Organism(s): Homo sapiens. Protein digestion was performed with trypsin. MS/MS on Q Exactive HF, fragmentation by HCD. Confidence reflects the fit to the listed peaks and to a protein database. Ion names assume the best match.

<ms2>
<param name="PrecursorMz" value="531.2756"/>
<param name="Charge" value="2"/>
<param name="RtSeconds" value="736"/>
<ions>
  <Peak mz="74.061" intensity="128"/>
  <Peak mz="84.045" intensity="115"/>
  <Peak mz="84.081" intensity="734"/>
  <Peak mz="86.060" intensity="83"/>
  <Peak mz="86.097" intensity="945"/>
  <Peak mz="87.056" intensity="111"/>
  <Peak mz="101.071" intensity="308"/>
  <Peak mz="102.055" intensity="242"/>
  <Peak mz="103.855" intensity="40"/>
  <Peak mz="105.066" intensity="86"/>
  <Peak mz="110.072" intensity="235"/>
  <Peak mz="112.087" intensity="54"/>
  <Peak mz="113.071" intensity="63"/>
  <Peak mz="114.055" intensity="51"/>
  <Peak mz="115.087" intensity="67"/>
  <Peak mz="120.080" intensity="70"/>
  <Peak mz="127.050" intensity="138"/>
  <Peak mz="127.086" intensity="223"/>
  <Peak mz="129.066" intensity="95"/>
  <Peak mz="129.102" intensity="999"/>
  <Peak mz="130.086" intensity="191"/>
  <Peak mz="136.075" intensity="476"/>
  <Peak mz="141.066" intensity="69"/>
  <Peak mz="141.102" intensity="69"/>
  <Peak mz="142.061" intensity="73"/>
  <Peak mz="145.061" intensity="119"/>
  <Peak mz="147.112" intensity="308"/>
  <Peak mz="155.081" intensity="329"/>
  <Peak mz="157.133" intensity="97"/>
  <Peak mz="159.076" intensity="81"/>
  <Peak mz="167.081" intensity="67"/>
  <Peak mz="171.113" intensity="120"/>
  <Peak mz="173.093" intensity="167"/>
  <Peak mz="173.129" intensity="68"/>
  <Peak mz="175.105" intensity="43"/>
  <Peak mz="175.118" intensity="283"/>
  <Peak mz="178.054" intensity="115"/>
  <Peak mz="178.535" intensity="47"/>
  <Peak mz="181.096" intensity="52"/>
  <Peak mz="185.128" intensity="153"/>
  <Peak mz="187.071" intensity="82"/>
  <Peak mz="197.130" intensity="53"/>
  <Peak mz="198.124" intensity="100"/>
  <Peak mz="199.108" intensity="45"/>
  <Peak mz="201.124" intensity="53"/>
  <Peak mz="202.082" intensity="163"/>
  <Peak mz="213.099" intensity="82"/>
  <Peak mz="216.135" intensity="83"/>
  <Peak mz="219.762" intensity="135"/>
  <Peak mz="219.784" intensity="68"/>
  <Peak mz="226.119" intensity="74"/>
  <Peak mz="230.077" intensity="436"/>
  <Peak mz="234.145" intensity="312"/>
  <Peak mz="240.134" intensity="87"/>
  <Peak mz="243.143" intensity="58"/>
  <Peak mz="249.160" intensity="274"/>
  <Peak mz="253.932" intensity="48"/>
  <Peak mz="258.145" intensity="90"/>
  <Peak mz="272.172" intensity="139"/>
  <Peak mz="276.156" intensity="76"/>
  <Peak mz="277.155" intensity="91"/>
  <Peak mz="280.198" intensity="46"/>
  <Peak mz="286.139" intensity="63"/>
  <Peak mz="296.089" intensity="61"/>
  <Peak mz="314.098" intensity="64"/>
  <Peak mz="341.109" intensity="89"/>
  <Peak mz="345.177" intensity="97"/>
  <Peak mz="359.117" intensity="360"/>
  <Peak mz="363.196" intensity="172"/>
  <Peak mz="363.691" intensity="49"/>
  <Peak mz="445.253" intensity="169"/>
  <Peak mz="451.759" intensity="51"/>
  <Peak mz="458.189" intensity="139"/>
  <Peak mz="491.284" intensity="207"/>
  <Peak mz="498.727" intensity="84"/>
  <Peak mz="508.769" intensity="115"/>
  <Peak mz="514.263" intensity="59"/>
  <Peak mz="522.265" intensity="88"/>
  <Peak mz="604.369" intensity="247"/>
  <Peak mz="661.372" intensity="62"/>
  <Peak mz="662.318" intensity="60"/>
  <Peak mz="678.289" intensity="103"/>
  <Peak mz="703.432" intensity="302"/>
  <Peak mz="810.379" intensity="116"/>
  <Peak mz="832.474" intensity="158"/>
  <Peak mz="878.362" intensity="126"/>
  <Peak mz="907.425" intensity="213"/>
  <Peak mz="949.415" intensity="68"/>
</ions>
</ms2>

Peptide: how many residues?
9 residues long.

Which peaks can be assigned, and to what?
147.112 → y1 +K
234.145 → y2 +S
491.284 → y4 +KE
604.369 → y5 +I
703.432 → y6 +V
832.474 → y7 +E
445.253 → y8^2 +G
230.077 → b2 +(+57.02)-DG
359.117 → b3 +E
458.189 → b4 +V
129.102 → y1-H2O
130.086 → y1-NH3
216.135 → y2-H2O
345.177 → y3-H2O
341.109 → b3-H2O
145.061 → a1
202.082 → a2
522.265 → prec-H2O^2
286.139 → int(GEV)
84.045 → E-H2O immonium
84.081 → K-NH3 immonium
86.097 → L/I immonium
102.055 → E immonium

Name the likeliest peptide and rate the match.
(+57.02)-DGEVIKESK
Certainty: fairly confident

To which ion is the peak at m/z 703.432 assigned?
m/z 703.432 is due to y6, that is, the last 6 residues (VIKESK), charge 1+.

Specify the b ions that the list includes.
b2, b3 and b4.

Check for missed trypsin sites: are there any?
1; cleavage was missed after K6.